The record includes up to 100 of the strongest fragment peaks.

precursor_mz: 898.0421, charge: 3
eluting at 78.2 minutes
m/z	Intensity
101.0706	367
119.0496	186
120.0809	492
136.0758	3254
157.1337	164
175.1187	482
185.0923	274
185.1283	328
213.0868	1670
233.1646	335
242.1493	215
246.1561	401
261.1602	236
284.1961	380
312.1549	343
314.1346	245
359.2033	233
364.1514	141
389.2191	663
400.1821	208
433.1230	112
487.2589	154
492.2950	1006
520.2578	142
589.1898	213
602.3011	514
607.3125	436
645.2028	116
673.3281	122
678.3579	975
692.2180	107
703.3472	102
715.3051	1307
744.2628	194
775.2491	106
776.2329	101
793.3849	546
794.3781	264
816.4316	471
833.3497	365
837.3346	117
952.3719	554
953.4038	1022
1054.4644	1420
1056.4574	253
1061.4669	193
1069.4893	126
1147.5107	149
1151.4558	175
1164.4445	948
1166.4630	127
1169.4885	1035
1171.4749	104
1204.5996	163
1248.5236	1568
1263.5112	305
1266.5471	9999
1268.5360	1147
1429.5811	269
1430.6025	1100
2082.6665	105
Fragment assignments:
- y_1 +R, 175.1187
- y_2 +A, 246.1561
- y_4 +FV, 492.2950
- y_5 +D, 607.3125
- y_6 +A, 678.3579
- y_7 +D, 793.3849
- y_8 +C(+57.02), 953.4038
- y_9 +T, 1054.4644
- y_10 +D, 1169.4885
- y_11 +P, 1266.5471
- y_12 +Y, 1429.5811
- y_12(2+), 715.3051
- b_2 +FL, 261.1602
- b_3 +Q, 389.2191
- b_4 +M, 520.2578
- b_7 +SDD, 837.3346
- b_8 +D, 952.3719
- b_10 +PD, 1164.4445
- b_11 +V, 1263.5112
- y_11-18, 1248.5236
- a_2, 233.1646
- internal-DP-28, 185.0923
- internal-DP, 213.0868
- internal-LQ, 242.1493
- internal-PDV, 312.1549
- internal-PDT, 314.1346
- internal-SDDD, 433.1230
- internal-PDTC(+57.02)D, 589.1898
- imm. Q, 101.0706
- imm. F, 120.0809
- imm. Y, 136.0758
Peptide call: FLQMSDDDPDVYPDTC(+57.02)DADFVAR [99%]
Chemical formula: C115H166N28O43S2
Calculated mass: 2691.1105 Da
Precursor error: -2.2 ppm
Bond coverage: 17 of 22
Measured neutral mass: 2691.104 Da
Stretches of unproven order: F1-L2, S5-D7, P9-D10, F20-V21

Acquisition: The sample was sourced from Drosophila melanogaster. The sample: strain: w1118; material: sperm from seminal vesicles; time: 7 days old; medium: cornmeal medium. Peptides were generated by digestion with trypsin. The peptides were measured on Q Exactive.